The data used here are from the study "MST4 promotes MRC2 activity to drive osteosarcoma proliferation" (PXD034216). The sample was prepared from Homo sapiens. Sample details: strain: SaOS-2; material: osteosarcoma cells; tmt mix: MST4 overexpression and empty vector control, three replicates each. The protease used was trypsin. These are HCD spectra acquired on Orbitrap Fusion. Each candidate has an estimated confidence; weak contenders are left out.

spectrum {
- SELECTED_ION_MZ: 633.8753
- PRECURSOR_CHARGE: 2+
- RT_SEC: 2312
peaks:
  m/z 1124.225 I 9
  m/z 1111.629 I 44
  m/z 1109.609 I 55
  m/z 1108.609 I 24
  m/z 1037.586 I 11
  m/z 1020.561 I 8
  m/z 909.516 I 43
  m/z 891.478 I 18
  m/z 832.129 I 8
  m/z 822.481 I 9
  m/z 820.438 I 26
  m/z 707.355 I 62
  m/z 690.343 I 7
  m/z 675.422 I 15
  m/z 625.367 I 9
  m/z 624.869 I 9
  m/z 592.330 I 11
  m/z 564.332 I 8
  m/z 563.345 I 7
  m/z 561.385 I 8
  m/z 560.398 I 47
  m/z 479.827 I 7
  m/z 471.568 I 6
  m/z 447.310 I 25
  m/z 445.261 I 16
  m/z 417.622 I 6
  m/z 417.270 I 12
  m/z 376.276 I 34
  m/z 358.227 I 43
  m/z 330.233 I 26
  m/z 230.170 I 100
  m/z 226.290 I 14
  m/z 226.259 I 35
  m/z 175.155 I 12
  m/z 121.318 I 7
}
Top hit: (tmt)-QSFDLAK(tmt) 99%
PTMs: a TMT 6/10/11-plex tag on the N-terminus and a TMT 6/10/11-plex tag on K7 | Mass error: -2.0 ppm | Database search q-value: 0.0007 | Protein match: Sister chromatid cohesion protein PDS5 homolog A (PDS5A, Q29RF7) | Position in protein: 223-229 | Organism: Homo sapiens | Neutral mass: 1265.736 Da | Stretches of unproven order: none
Marked peaks:
230.170: cleaved tag
330.233: a1
358.227: b1
376.276: y1
417.270: a2
445.261: b2
447.310: y2
560.398: y3
564.332: a3
592.330: b3
624.869: prec-H2O++
625.367: prec-NH3++
675.422: y4
707.355: b4
820.438: b5
822.481: y5
891.478: b6
909.516: y6